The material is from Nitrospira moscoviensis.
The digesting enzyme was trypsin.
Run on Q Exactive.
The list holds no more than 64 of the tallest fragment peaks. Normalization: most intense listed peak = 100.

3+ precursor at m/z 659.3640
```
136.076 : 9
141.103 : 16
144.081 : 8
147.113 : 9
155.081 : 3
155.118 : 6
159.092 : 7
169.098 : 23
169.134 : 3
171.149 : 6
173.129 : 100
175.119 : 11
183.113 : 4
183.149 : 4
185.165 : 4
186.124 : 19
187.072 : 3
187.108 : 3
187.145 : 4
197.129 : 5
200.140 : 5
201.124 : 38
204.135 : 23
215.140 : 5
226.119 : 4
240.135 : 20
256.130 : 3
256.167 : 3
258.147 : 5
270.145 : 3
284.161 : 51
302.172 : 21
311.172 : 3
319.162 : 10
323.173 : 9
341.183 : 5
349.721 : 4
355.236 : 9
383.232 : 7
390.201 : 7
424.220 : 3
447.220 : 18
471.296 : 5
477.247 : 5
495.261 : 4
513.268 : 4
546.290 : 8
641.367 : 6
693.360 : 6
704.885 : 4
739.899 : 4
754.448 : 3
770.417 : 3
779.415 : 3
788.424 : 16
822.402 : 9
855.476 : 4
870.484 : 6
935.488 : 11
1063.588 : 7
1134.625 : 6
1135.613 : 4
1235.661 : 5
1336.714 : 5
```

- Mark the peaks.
  m/z 147.113: y1
m/z 204.135: y2
m/z 319.162: y3
m/z 390.201: y4
m/z 447.220: y5
m/z 546.290: y6
m/z 693.360: y7
m/z 822.402: y8
m/z 935.488: y9
m/z 1063.588: y10
m/z 1134.625: y11
m/z 1235.661: y12
m/z 1336.714: y13
m/z 739.899: y15 2+
m/z 788.424: y16 2+
m/z 201.124: b2
m/z 302.172: b3
m/z 186.124: y2-H2O
m/z 187.108: y2-NH3
m/z 779.415: y16-H2O 2+
m/z 183.113: b2-H2O
m/z 284.161: b3-H2O
m/z 383.232: b4-H2O
m/z 173.129: a2
m/z 141.103: int PA-CO
m/z 169.098: int PA
m/z 169.134: int VP-CO
m/z 187.072: int AD
m/z 187.145: int LT-CO
m/z 197.129: int VP
m/z 200.140: int AK
m/z 215.140: int LT
m/z 240.135: int PAA
m/z 341.183: int PAAT
m/z 513.268: int PAATTA

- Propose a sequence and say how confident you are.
  1) SLTVPAATTAKIEFVGADGK | 0.99

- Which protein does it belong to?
  Isocitrate dehydrogenase [NADP] (idh, A0A0K2G8E9), residues 188 to 207.

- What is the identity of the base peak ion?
  That peak, m/z 173.129, is a2: the first 2 residues (SL), charge 1+, minus CO.

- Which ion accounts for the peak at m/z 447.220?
  What appears at m/z 447.220 is y5, namely the last 5 residues (GADGK), charge 1+.

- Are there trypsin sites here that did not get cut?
  Missed cleavages: 1; C-terminal to K11.